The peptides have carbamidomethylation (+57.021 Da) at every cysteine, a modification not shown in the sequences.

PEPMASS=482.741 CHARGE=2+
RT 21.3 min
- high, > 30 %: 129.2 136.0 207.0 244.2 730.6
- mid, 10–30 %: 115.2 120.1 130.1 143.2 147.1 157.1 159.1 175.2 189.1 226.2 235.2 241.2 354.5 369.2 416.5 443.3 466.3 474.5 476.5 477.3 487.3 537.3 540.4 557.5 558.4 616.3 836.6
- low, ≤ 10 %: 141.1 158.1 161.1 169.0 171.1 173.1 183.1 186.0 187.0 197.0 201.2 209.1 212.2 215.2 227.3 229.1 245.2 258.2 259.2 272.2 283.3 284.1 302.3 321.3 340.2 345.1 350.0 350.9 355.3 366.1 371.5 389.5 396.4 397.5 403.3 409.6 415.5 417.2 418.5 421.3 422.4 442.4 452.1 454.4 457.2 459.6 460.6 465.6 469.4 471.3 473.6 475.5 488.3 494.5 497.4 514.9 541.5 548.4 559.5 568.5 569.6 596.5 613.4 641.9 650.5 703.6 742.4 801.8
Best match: YANGSLDPK - 0.99
Modified residues: none | Backbone bonds with an ion: 4 of 8 | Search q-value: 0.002 | Source protein: Fructose-1,6-bisphosphate aldolase (fba, A0A1S1NYK5) | Position in protein: 344-352 | Precursor neutral mass: 963.467 Da | Residues the ladder does not order: Y1-A2, G4-D7
Annotation: [(244.2, "y2"), (207.0, "a2"), (129.2, "y1-H2O"), (730.6, "y7"), (235.2, "b2"), (226.2, "y2-H2O"), (147.1, "y1"), (616.3, "y6"), (321.3, "a3"), (454.4, "y4-H2O")]

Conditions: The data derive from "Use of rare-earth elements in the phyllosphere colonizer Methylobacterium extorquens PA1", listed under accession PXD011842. Material from Methylorubrum extorquens PA1 was analysed. Experimental condition: strain: PA1; material: bacterial cells. The digestion used trypsin. Precursors were fragmented using HCD; instrument: Orbitrap Fusion. Fragment m/z values are accurate only to about 0.5.